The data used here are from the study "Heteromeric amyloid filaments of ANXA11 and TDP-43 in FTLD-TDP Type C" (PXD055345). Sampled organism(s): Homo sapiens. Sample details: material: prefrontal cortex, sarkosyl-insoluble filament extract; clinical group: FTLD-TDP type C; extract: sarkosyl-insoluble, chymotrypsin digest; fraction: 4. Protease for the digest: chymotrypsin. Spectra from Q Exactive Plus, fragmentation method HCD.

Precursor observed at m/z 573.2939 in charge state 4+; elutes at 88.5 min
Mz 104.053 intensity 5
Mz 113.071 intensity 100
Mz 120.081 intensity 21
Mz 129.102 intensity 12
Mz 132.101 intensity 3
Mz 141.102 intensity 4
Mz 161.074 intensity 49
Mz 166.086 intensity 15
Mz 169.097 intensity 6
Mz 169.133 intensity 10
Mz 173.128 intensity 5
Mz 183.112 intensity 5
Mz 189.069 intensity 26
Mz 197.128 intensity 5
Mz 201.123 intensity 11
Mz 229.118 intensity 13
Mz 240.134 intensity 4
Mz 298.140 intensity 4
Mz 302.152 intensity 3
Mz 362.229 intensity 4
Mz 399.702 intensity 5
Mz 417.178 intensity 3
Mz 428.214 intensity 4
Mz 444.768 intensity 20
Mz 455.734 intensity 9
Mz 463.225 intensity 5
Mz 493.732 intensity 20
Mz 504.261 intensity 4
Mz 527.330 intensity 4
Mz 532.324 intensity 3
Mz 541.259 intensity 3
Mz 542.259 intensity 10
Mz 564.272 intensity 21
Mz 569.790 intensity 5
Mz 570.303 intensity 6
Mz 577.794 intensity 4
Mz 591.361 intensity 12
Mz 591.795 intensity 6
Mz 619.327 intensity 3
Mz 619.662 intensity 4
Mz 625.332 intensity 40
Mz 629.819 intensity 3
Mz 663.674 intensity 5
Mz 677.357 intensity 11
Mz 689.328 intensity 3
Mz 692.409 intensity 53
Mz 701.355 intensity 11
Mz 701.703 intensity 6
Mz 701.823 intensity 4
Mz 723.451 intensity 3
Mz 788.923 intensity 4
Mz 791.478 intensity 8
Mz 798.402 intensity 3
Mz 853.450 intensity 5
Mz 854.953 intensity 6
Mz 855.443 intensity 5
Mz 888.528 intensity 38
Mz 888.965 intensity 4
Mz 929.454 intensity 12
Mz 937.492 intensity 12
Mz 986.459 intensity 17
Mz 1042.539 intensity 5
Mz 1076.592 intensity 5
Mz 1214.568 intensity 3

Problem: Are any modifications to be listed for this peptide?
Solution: None to report.

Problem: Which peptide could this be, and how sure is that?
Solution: {"GMLDPAEKDEKGMPVTARVVF": "99%"}

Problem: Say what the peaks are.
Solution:
* 104.05 = imm. M
* 120.08 = imm. F
* 141.10 = int PA-CO
* 161.07 = a2
* 166.09 = y1
* 169.10 = int PA
* 169.13 = int PV-CO
* 173.13 = int VT-CO
* 183.11 = int VT-H2O
* 189.07 = b2
* 197.13 = int PV
* 201.12 = int VT
* 229.12 = int LD
* 298.14 = int PAE
* 302.15 = b3
* 417.18 = b4
* 444.77 = y8²⁺
* 541.26 = int PAEKD
* 591.36 = y5
* 625.33 = y17³⁺
* 663.67 = y18³⁺
* 692.41 = y6
* 701.82 = b13²⁺
* 788.92 = y14²⁺
* 791.48 = y7
* 853.45 = y15²⁺
* 888.53 = y8
* 888.97 = y16²⁺
* 937.49 = y17²⁺
* 1042.54 = y19-H2O²⁺
* 1076.59 = y10
* 1214.57 = b11

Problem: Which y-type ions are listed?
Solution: y1, y5, y6, y7, y8, y10, y14, y15, y16, y17 and y18.

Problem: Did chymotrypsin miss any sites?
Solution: Cleavage did not occur after L3; the total is 1.